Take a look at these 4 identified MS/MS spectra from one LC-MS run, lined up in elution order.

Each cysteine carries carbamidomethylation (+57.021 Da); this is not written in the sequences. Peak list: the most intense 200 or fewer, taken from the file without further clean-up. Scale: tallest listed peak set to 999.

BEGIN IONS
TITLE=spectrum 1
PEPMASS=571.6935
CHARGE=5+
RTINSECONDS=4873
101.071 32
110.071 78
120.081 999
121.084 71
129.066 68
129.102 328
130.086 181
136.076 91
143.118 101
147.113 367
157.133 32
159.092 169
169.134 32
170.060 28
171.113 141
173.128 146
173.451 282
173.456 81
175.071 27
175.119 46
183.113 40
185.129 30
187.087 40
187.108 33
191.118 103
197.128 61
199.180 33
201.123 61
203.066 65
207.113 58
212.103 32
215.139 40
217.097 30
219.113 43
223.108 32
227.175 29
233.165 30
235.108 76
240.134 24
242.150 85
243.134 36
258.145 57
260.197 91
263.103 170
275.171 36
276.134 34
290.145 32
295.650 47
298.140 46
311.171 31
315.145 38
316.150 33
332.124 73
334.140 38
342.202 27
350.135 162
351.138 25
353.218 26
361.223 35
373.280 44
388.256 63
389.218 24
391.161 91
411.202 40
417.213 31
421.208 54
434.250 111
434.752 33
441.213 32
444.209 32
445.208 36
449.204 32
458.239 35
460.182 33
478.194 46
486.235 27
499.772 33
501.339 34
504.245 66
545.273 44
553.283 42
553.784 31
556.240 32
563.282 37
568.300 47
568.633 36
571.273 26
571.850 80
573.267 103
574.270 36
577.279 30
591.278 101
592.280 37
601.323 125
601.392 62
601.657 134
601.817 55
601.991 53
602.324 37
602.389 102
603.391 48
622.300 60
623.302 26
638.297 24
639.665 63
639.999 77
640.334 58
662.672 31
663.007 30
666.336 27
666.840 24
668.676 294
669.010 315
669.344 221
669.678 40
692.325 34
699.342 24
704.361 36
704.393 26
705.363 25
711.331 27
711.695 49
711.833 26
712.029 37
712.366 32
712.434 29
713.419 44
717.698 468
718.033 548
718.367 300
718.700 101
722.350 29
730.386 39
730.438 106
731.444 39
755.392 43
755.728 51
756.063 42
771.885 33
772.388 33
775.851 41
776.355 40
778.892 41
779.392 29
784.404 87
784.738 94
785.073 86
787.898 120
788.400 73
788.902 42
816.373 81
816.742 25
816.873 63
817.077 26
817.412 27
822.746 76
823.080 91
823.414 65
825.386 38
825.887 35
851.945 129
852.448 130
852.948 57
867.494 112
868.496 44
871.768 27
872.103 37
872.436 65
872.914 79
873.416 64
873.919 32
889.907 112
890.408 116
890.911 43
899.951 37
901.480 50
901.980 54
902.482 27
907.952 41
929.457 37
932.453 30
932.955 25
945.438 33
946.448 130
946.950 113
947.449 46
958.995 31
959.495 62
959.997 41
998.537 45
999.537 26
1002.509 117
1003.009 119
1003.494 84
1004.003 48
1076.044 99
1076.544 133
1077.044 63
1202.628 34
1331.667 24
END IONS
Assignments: y(1) +K = 147.113; y(2) +I = 260.197; y(3) +L = 373.280; y(5) +VE = 601.392; y(6) +E = 730.438; y(7) +H = 867.494; y(7)^2 = 434.250; y(8) +M = 998.537; y(8)^2 = 499.772; y(10) +GF = 1202.628; y(10)^2 = 601.817; y(11) +E = 1331.667; y(11)^2 = 666.336; y(12)^2 +K = 730.386; y(13)^2 +D = 787.898; y(14)^2 +K = 851.945; y(14)^3 = 568.300; y(15)^2 +V = 901.480; y(15)^3 = 601.323; y(16)^2 +D = 958.995; y(16)^3 = 639.665; y(17)^2 +S = 1002.509; y(17)^3 = 668.676; y(18)^2 +F = 1076.044; y(18)^3 = 717.698; y(19)^3 +I = 755.392; y(20)^3 +S = 784.404; y(21)^3 +D = 822.746; y(22)^3 +F = 871.768; b(2) +IG = 171.113; b(3) +A = 242.150; b(4) +F = 389.218; b(5) +D = 504.245; b(6) +S = 591.278; b(7) +I = 704.361; y(1)-H2O = 129.102; y(1)-NH3 = 130.086; y(13)-H2O^2 = 778.892; b(5)-H2O = 486.235; a(2) = 143.118; a(4) = 361.223; a(6) = 563.282; internal GA-CO = 101.071; internal GA = 129.066; internal SI-CO = 173.128; internal DS-CO = 175.071; internal SI-H2O = 183.113; internal AF-CO = 191.118; internal LI-CO = 199.180; internal SI = 201.123; internal DS = 203.066; internal FS-CO = 207.113; internal EL-CO = 215.139; internal FS-H2O = 217.097; internal AF = 219.113; internal LI = 227.175; internal FS = 235.108; internal KE-H2O = 240.134; internal EL = 243.134; internal KE = 258.145; internal FD = 263.103; internal GAF = 276.134; internal DSI-H2O = 298.140; internal DSI = 316.150; internal FDS-H2O = 332.124; internal AFD = 334.140; internal VEL = 342.202; internal FDS = 350.135; internal GAFD = 391.161; internal FSDV = 449.204; immonium H = 110.071; immonium F = 120.081; immonium F iso1 = 121.084; internal FDS iso1 = 351.138; y(7)^2 iso1 = 434.752; y(14)^3 iso1 = 568.633; b(6) iso1 = 592.280; y(15)^3 iso1 = 601.657; y(15)^3 iso2 = 601.991; y(15)^3 iso3 = 602.324; y(16)^3 iso1 = 639.999; y(16)^3 iso2 = 640.334; y(11)^2 iso1 = 666.840; y(17)^3 iso1 = 669.010; y(17)^3 iso2 = 669.344; y(17)^3 iso3 = 669.678; b(7) iso1 = 705.363; y(18)^3 iso1 = 718.033; y(18)^3 iso2 = 718.367; y(18)^3 iso3 = 718.700; y(6) iso1 = 731.444; y(19)^3 iso1 = 755.728; y(19)^3 iso2 = 756.063; y(13)-H2O^2 iso1 = 779.392; y(20)^3 iso1 = 784.738; y(20)^3 iso2 = 785.073; y(13)^2 iso1 = 788.400; y(13)^2 iso2 = 788.902; y(21)^3 iso1 = 823.080; y(21)^3 iso2 = 823.414; y(14)^2 iso1 = 852.448; y(14)^2 iso2 = 852.948; y(7) iso1 = 868.496; y(22)^3 iso1 = 872.103; y(22)^3 iso2 = 872.436; y(15)^2 iso1 = 901.980; y(15)^2 iso2 = 902.482; y(16)^2 iso1 = 959.495; y(16)^2 iso2 = 959.997; y(8) iso1 = 999.537; y(17)^2 iso1 = 1003.009; y(18)^2 iso1 = 1076.544; y(18)^2 iso2 = 1077.044
Assignment: IGAFDSIFSDVKDKEGFMHEVELIK (prob. 99%)

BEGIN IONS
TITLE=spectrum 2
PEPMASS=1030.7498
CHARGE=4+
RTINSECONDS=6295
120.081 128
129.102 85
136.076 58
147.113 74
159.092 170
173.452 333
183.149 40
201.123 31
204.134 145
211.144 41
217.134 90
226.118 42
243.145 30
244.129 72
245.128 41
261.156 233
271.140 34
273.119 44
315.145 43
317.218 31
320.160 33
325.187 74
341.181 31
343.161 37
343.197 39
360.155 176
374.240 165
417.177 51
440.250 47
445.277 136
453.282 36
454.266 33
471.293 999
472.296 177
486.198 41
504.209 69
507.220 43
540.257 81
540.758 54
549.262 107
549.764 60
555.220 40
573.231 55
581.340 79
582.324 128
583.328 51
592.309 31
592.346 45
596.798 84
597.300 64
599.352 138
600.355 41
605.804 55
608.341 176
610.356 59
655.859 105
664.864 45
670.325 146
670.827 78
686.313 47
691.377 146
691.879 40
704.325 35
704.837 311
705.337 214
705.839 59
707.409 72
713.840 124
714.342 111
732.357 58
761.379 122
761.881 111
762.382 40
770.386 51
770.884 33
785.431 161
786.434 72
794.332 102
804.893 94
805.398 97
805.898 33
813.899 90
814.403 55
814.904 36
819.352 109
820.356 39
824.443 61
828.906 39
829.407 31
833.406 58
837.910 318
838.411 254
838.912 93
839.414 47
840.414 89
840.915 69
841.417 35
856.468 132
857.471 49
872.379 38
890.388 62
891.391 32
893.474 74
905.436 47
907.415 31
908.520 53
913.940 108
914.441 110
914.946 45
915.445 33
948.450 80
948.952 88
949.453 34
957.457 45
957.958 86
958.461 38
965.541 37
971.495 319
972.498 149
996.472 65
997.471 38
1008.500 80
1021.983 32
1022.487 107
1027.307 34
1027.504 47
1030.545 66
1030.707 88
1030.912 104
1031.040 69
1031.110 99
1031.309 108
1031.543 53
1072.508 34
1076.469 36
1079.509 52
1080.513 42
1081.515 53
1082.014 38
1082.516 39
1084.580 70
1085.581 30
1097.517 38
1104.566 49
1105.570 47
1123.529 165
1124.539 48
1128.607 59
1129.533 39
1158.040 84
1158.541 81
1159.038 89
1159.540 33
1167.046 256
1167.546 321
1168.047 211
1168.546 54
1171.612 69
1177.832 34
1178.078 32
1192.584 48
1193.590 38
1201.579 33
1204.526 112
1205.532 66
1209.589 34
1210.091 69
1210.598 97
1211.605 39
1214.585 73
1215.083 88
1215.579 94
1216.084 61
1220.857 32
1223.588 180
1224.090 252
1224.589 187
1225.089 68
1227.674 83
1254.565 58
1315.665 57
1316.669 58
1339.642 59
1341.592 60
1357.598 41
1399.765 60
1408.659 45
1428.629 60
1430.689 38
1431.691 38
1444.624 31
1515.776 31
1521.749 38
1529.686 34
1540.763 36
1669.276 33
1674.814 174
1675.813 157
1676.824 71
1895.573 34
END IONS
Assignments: y(1) +K = 147.113; y(2) +N = 261.156; y(3) +I = 374.240; y(4) +P = 471.293; y(5) +Q = 599.352; y(6) +W = 785.431; y(7) +A = 856.468; y(8) +D = 971.495; y(9) +I = 1084.580; y(10) +S = 1171.612; y(12) +GS = 1315.665; y(13) +D = 1430.689; y(15) +PF = 1674.814; y(15)^2 = 837.910; b(6) = 732.357; b(7) +T = 833.406; b(8) +Y = 996.472; b(9) +T = 1097.517; b(9)^2 = 549.262; b(10)^2 +I = 605.804; b(11) +E = 1339.642; b(11)^2 = 670.325; b(12)^2 +S = 713.840; b(13)^2 +I = 770.386; b(14)^2 +S = 813.899; b(16)^2 +AE = 913.940; b(17)^2 +S = 957.457; b(19)^2 +FT = 1081.515; b(21)^2 +NG = 1167.046; b(22)^2 +I = 1223.588; y(1)-H2O = 129.102; y(2)-H2O = 243.145; y(2)-NH3 = 244.129; y(4)-H2O = 453.282; y(4)-NH3 = 454.266; y(5)-NH3 = 582.324; y(15)-H2O^2 = 828.906; b(9)-H2O = 1079.509; b(9)-H2O^2 = 540.257; b(10)-H2O = 1192.584; b(10)-H2O^2 = 596.798; b(12)-H2O = 1408.659; b(12)-H2O^2 = 704.837; b(13)-H2O = 1521.749; b(13)-H2O^2 = 761.379; b(14)-H2O^2 = 804.893; b(15)-H2O^2 = 840.414; b(17)-H2O^2 = 948.450; b(18)-H2O^2 = 1021.983; b(19)-H2O^2 = 1072.508; b(20)-H2O^2 = 1129.533; b(21)-H2O^2 = 1158.040; b(22)-H2O^2 = 1214.585; internal IP-CO = 183.149; internal SI = 201.123; internal IP = 211.144; internal PF-CO = 217.134; internal QP = 226.118; internal PF = 245.128; internal TNG = 273.119; internal WQ = 315.145; internal PIN = 325.187; internal PFD = 360.155; internal PFDG = 417.177; internal PFDGS = 504.209; immonium F = 120.081; immonium Y = 136.076; immonium W = 159.092; y(4) iso1 = 472.296; b(9)-H2O^2 iso1 = 540.758; b(9)^2 iso1 = 549.764; y(5)-NH3 iso1 = 583.328; b(10)-H2O^2 iso1 = 597.300; y(5) iso1 = 600.355; b(11)^2 iso1 = 670.827; b(12)-H2O^2 iso1 = 705.337; b(12)-H2O^2 iso2 = 705.839; b(12)^2 iso1 = 714.342; b(13)-H2O^2 iso1 = 761.881; b(13)-H2O^2 iso2 = 762.382; b(13)^2 iso1 = 770.884; y(6) iso1 = 786.434; b(14)-H2O^2 iso1 = 805.398; b(14)-H2O^2 iso2 = 805.898; b(14)^2 iso1 = 814.403; b(14)^2 iso2 = 814.904; y(15)-H2O^2 iso1 = 829.407; y(15)^2 iso1 = 838.411; y(15)^2 iso2 = 838.912; y(15)^2 iso3 = 839.414; b(15)-H2O^2 iso1 = 840.915; b(15)-H2O^2 iso2 = 841.417; y(7) iso1 = 857.471; b(16)^2 iso1 = 914.441; b(16)^2 iso2 = 914.946; b(16)^2 iso3 = 915.445; b(17)-H2O^2 iso1 = 948.952; b(17)-H2O^2 iso2 = 949.453; b(17)^2 iso1 = 957.958; b(17)^2 iso2 = 958.461; y(8) iso1 = 972.498; b(8) iso1 = 997.471; b(9)-H2O iso1 = 1080.513; b(19)^2 iso1 = 1082.014; b(19)^2 iso2 = 1082.516; y(9) iso1 = 1085.581; b(21)-H2O^2 iso1 = 1158.541; b(21)-H2O^2 iso2 = 1159.038; b(21)-H2O^2 iso3 = 1159.540; b(21)^2 iso1 = 1167.546; b(21)^2 iso2 = 1168.047; b(21)^2 iso3 = 1168.546; b(10)-H2O iso1 = 1193.590; b(22)-H2O^2 iso1 = 1215.083; b(22)-H2O^2 iso2 = 1215.579; b(22)-H2O^2 iso3 = 1216.084; b(22)^2 iso1 = 1224.090; b(22)^2 iso2 = 1224.589; b(22)^2 iso3 = 1225.089; y(12) iso1 = 1316.669; y(13) iso1 = 1431.691; y(15) iso1 = 1675.813; y(15) iso2 = 1676.824
Assignment: GTWHHLTYTIESISAESFTNGIPFDGSSIDAWQPINK (prob. 99%)

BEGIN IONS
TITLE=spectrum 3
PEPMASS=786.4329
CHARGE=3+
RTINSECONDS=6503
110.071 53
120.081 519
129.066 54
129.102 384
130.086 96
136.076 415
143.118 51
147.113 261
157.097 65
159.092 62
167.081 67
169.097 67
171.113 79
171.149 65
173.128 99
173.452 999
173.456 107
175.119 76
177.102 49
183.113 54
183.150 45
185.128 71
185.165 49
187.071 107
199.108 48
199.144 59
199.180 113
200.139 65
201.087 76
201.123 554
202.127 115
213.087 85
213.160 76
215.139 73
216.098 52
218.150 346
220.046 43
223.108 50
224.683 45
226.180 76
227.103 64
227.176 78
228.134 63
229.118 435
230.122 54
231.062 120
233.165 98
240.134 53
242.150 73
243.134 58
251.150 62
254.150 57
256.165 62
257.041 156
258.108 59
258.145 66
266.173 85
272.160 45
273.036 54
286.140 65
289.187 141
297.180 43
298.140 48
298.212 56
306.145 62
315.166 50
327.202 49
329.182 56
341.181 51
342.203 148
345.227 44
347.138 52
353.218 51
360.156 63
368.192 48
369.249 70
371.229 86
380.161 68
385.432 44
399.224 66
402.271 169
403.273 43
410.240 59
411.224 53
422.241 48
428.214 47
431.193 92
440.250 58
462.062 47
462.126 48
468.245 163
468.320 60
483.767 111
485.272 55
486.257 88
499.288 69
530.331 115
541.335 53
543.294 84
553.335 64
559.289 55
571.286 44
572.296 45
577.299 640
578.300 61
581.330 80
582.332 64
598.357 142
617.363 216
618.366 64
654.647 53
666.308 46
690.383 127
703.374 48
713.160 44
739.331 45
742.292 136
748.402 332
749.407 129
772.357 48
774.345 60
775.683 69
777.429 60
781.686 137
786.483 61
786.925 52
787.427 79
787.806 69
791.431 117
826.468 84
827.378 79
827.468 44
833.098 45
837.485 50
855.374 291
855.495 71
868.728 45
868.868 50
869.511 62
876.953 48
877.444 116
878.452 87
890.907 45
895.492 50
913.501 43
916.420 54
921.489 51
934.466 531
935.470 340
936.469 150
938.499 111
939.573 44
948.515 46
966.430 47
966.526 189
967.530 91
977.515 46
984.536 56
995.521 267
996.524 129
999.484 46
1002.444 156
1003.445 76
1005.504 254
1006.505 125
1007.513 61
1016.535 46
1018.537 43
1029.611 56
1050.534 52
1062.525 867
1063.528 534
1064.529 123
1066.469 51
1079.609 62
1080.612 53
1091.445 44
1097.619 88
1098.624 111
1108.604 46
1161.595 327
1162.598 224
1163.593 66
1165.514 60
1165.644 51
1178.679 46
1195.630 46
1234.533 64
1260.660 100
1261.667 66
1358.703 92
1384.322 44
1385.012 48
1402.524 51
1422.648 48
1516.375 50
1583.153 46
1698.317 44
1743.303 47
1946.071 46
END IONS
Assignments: y(1) +K = 147.113; y(2) +A = 218.150; y(3) +A = 289.187; y(4) +L = 402.271; y(5) +Q = 530.331; y(6) +S = 617.363; y(7) +M = 748.402; y(8) +E = 877.444; y(9) +G = 934.466; y(10) +A = 1005.504; y(11) +G = 1062.525; y(12) +V = 1161.595; y(13) +V = 1260.660; b(2) +DL = 229.118; b(3) +L = 342.203; b(4) +G = 399.224; b(5) +S = 486.257; b(9) = 826.468; b(10) +S = 913.501; b(11) +A = 984.536; b(12) +L = 1097.619; y(1)-H2O = 129.102; y(1)-NH3 = 130.086; y(2)-H2O = 200.139; y(3)-NH3 = 272.160; y(12)-H2O^2 = 572.296; b(5)-H2O = 468.245; b(6)-H2O = 581.330; b(10)-H2O = 895.492; b(11)-H2O = 966.526; b(12)-H2O = 1079.609; b(13)-H2O = 1178.679; a(2) = 201.123; a(4) = 371.229; internal IGG = 228.134; internal LGS-H2O = 240.134; internal VVG = 256.165; internal AGE = 258.108; internal LGS = 258.145; internal GSIG = 315.166; internal VVGA = 327.202; internal SQL = 329.182; internal MSQ = 347.138; internal LVVG = 369.249; a(2) iso1 = 202.127; b(2) iso1 = 230.122; y(4) iso1 = 403.273; y(6) iso1 = 618.366; y(7) iso1 = 749.407; b(9) iso1 = 827.468; y(8) iso1 = 878.452; y(9) iso1 = 935.470; y(9) iso2 = 936.469; b(11)-H2O iso1 = 967.530; y(10) iso1 = 1006.505; y(10) iso2 = 1007.513; y(11) iso1 = 1063.528; y(11) iso2 = 1064.529; b(12)-H2O iso1 = 1080.612; b(12) iso1 = 1098.624; y(12) iso1 = 1162.598; y(12) iso2 = 1163.593; y(13) iso1 = 1261.667
Assignment: DLLGSIGGLSALVVGAGEMSQLAAK (prob. 99%)
Likely also present: FHGGDNNLFYSLGFTIPFDAK, 3+, precursor 787.39. Ions: y(5) = 577.299; y(6) = 690.383; b(7) = 742.292; y(7) = 791.431; b(8) = 855.374; y(8) = 938.499; y(9) = 995.521; b(9) = 1002.444; y(10) = 1108.604; b(10) = 1165.514; y(11) = 1195.630; y(12) = 1358.703; b(13) = 1422.648

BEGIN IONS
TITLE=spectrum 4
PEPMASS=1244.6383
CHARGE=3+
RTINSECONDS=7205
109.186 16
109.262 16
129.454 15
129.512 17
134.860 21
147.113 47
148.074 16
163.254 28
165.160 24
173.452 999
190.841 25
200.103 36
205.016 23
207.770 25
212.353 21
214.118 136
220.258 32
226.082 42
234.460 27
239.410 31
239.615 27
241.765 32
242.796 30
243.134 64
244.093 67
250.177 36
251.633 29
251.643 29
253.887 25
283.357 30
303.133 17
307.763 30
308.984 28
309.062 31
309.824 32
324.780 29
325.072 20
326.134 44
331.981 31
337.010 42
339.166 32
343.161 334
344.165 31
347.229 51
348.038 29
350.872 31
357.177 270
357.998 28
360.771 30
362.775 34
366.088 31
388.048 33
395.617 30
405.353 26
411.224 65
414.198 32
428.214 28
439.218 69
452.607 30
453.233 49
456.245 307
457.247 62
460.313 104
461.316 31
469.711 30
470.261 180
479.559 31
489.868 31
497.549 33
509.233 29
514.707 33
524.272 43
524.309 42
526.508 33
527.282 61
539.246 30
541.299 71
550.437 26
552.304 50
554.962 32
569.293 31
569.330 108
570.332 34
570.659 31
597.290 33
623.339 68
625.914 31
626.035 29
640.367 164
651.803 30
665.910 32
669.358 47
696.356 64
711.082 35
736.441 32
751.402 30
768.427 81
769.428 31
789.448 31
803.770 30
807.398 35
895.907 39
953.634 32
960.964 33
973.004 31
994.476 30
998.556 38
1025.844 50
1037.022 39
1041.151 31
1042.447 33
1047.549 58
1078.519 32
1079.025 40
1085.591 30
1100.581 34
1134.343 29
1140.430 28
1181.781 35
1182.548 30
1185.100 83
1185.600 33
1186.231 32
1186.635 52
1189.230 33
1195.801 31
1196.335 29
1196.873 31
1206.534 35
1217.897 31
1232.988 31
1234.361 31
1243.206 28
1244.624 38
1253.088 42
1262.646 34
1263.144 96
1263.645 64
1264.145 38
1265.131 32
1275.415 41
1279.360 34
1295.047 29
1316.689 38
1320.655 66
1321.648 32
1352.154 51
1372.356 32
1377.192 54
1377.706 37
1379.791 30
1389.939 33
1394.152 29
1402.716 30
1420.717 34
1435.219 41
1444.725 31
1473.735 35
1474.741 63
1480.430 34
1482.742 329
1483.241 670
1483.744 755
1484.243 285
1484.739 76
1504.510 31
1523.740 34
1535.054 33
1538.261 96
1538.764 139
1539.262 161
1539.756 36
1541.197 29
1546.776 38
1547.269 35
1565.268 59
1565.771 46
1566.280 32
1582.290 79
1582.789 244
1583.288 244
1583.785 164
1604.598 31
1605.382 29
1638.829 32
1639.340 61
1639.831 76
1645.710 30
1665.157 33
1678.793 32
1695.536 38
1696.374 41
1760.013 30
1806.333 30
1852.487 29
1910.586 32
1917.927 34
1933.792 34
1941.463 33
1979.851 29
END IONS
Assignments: y(1) +K = 147.113; y(3) +TV = 347.229; y(4) +L = 460.313; y(8) = 998.556; y(9) +S = 1085.591; y(10) +T = 1186.635; y(12) +EE = 1444.725; y(17) = 1917.927; y(19)^2 +TH = 1078.519; y(23)^2 = 1262.646; y(27)^2 = 1482.742; y(28)^2 +Q = 1546.776; y(29)^2 +A = 1582.290; y(30)^2 +L = 1638.829; b(2) +VN = 214.118; b(3) +E = 343.161; b(4) +L = 456.245; b(5) +L = 569.330; b(6) +A = 640.367; b(7) +Q = 768.427; y(27)-H2O^2 = 1473.735; y(28)-NH3^2 = 1538.261; b(3)-NH3 = 326.134; b(4)-NH3 = 439.218; b(5)-NH3 = 552.304; b(6)-NH3 = 623.339; b(7)-NH3 = 751.402; b(24)-NH3^2 = 1265.131; internal NEL-H2O = 339.166; internal NEL = 357.177; internal NELL = 470.261; internal YFLD = 539.246; internal PDIDGV = 597.290; b(3) iso1 = 344.165; b(4) iso1 = 457.247; y(4) iso1 = 461.316; b(5) iso1 = 570.332; b(7) iso1 = 769.428; y(19)^2 iso1 = 1079.025; y(23)^2 iso1 = 1263.144; y(23)^2 iso2 = 1263.645; y(23)^2 iso3 = 1264.145; y(27)^2 iso1 = 1483.241; y(27)^2 iso2 = 1483.744; y(27)^2 iso3 = 1484.243; y(28)-NH3^2 iso1 = 1538.764; y(28)-NH3^2 iso2 = 1539.262; y(28)-NH3^2 iso3 = 1539.756; y(28)^2 iso1 = 1547.269; y(29)^2 iso1 = 1582.789; y(29)^2 iso2 = 1583.288; y(29)^2 iso3 = 1583.785; y(30)^2 iso1 = 1639.340; y(30)^2 iso2 = 1639.831
Assignment: VNELLAQPDIDGVVITHGTDTVEETSYFLDLTVK (prob. 90%)

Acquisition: The study covers Sulfurospirillum multivorans and Sulfurospirillum cavolei NBRC 109482. The sample: material: cells; extract: crude extract, short SDS gel cleanup. Proteolysis: trypsin. MS instrument: Orbitrap Fusion | fragmentation: HCD.